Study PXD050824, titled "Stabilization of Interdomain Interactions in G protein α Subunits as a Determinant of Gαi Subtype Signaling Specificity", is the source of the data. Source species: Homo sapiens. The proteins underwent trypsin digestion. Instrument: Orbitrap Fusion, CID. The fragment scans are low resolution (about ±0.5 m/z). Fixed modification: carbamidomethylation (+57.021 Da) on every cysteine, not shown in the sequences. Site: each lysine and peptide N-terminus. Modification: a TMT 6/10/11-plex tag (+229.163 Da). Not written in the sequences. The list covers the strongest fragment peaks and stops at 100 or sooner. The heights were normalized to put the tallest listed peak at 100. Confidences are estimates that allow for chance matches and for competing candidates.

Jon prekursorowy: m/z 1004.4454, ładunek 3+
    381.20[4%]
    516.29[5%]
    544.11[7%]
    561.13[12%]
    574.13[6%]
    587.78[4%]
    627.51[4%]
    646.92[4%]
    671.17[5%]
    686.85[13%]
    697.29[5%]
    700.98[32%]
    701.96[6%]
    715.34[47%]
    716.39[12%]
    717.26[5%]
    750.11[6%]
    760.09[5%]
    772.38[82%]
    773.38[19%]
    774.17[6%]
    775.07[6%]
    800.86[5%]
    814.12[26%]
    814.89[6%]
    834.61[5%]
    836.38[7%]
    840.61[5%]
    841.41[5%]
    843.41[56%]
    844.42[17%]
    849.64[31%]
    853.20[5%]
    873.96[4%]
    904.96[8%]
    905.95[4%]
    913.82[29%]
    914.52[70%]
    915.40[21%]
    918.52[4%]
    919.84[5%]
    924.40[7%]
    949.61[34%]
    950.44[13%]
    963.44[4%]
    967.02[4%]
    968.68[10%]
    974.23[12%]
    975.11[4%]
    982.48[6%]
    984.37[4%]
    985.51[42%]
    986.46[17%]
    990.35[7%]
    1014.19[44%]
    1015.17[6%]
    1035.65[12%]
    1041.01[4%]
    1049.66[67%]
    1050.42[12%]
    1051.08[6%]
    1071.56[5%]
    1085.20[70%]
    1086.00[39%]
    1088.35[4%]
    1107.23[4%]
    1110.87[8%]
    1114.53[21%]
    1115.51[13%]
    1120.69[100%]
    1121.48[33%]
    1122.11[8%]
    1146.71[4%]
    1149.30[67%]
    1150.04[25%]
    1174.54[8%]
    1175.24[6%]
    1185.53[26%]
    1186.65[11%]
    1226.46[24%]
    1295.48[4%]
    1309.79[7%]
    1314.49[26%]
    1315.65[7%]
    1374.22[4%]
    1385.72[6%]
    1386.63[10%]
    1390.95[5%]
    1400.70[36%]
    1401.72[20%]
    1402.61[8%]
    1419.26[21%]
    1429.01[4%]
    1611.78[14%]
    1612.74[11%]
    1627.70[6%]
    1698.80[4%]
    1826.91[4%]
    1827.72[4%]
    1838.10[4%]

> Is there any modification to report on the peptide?
None.

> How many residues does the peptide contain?
It contains 25 residues.

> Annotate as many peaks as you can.
y4+ at 561.13, y6+ +PG at 715.34, y7+ +G at 772.38, y8+ +A at 843.41, y9+ +A at 914.52, y10+ +A at 985.51, y11+ +E at 1114.53, y12+ +A at 1185.53, y13+ +E at 1314.49, y14+ +A at 1385.72, y16+ +PE at 1611.78, b7+ at 1174.54, b7++ at 587.78, b9+ +PE at 1400.70, b9++ at 700.98, b11++ +PE at 814.12, b12++ +A at 849.64, b13+ +E at 1826.91, b13++ at 913.82, b14++ +A at 949.61, b15++ +E at 1014.19, b16++ +A at 1049.66, b17++ +A at 1085.20, b18++ +A at 1120.69, b19++ +G at 1149.30, b21++ +PG at 1226.46, b24++ +PCE at 1419.26, y6-H2O+ at 697.29, b13-H2O++ at 904.96, y6+ M+1 at 716.39, y7+ M+1 at 773.38, y8+ M+1 at 844.42, y9+ M+1 at 915.40, y10+ M+1 at 986.46, y11+ M+1 at 1115.51, y12+ M+1 at 1186.65, y13+ M+1 at 1315.65, b9+ M+1 at 1401.72, y16+ M+1 at 1612.74, b13+ M+1 at 1827.72

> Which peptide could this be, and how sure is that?
1) RFSFCCSPEPEAEAEAAAGPGPCER | 0.99

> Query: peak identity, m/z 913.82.
m/z 913.82: b13++, the first 13 residues (RFSFCCSPEPEAE), charge 2+.

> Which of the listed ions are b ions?
b7, b9, b11, b12, b13, b14, b15, b16, b17, b18, b19, b21 and b24.